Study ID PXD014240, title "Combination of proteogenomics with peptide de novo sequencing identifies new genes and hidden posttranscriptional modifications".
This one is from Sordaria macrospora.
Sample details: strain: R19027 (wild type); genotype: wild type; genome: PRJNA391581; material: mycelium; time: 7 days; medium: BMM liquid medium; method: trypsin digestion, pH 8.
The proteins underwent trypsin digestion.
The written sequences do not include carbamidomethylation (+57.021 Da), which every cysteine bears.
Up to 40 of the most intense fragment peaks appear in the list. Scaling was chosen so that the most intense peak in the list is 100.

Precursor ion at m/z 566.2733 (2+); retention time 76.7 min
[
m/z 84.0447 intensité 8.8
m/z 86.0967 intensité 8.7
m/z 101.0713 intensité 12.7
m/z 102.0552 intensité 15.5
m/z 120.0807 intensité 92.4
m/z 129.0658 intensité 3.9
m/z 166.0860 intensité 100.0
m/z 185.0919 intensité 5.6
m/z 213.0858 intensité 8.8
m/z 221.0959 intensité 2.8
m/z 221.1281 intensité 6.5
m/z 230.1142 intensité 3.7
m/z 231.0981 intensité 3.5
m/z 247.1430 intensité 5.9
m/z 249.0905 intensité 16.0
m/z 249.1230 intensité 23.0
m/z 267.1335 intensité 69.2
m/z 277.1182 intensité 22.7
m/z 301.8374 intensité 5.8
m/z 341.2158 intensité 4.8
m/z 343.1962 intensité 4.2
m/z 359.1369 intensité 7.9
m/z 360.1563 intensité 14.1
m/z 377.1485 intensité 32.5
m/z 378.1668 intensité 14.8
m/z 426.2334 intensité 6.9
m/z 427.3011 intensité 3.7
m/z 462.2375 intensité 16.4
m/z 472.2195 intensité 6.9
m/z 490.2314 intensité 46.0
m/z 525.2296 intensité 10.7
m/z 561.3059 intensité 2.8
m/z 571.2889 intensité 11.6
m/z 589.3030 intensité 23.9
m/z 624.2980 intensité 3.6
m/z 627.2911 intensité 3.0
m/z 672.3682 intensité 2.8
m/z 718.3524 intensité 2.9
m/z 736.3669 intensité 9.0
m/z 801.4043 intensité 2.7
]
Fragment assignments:
mz,ion
166.0860,y1
267.1335,y2
249.0905,b2
377.1485,b3
490.2314,b4
589.3030,b5
736.3669,b6
249.1230,y2-H2O
378.1668,y3-H2O
525.2296,y4-H2O
624.2980,y5-H2O
185.0919,b2-CH4SO
359.1369,b3-H2O
426.2334,b4-CH4SO
472.2195,b4-H2O
571.2889,b5-H2O
672.3682,b6-CH4SO
718.3524,b6-H2O
221.0959,a2
462.2375,a4
561.3059,a5
213.0858,int. ET-H2O
230.1142,int. TQ
231.0981,int. ET
247.1430,int. VF
277.1182,int. FE
341.2158,int. QIV
343.1962,int. TQI
84.0447,immonium E-H2O
86.0967,immonium L/I
101.0713,immonium Q
102.0552,immonium E
120.0807,immonium F
Putative IDs: {"M(ox)TQIVFETF": "99%"}
Chemical formula: C52H78N10O16S; Precursor error: +0.2 ppm; Matched intensity: 94%; Cleavages seen: 7 of 8; Order not shown by the fragments: M1-T2